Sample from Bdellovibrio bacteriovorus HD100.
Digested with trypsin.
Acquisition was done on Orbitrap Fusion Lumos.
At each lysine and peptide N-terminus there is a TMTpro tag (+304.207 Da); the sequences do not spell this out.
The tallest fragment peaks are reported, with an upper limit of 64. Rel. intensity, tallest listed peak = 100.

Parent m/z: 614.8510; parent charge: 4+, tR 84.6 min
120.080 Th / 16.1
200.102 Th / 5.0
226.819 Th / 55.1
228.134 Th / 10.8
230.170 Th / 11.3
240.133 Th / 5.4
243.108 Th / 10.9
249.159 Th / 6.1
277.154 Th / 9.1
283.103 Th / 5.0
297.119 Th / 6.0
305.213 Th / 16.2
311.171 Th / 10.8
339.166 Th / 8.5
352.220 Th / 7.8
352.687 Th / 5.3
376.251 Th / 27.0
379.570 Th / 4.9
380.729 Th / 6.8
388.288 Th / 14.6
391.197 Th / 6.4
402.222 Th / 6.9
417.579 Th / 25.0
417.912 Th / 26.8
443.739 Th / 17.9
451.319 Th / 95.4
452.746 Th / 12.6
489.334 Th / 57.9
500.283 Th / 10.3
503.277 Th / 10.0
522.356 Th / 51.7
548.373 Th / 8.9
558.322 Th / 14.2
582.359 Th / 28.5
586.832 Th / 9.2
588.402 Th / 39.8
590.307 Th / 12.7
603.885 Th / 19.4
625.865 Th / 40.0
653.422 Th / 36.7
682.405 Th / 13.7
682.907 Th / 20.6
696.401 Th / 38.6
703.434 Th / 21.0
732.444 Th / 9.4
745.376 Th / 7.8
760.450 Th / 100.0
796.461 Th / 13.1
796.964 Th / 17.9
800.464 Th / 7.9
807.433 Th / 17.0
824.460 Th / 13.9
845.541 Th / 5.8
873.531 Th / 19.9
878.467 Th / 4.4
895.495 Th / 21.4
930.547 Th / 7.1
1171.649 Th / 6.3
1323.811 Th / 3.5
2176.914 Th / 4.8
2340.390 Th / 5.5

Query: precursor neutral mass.
2455.375 Da, which is the difference m/z − 1.00728 multiplied by 4.

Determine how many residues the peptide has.
Length: 18 residues.

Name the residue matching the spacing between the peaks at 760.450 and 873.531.
The residue matching the gap of 113.081 is leucine or isoleucine (L/I), residue mass 113.084.

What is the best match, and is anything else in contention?
* ALVDGIGQGGIYLAQNMK (99%)

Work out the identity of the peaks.
AQ internal at 200.102; GIG internal at 228.134; QN internal at 243.108; IY-CO internal at 249.159; IY internal at 277.154; tag ion at 305.213; b1 at 376.251; GGIY internal at 391.197; y1 at 451.319; b2 at 489.334; y2 at 582.359; b3 at 588.402; y3 at 696.401; b4 at 703.434; b5 at 760.450; y4-NH3 at 807.433; y4 at 824.460; a6 at 845.541; b6 at 873.531; y5-NH3 at 878.467; y5 at 895.495; b7 at 930.547; y7 at 1171.649

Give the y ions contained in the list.
y1, y2, y3, y4, y5 and y7.

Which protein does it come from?
MaoC family protein (maoC, Q6MPS9), residues 64 to 81.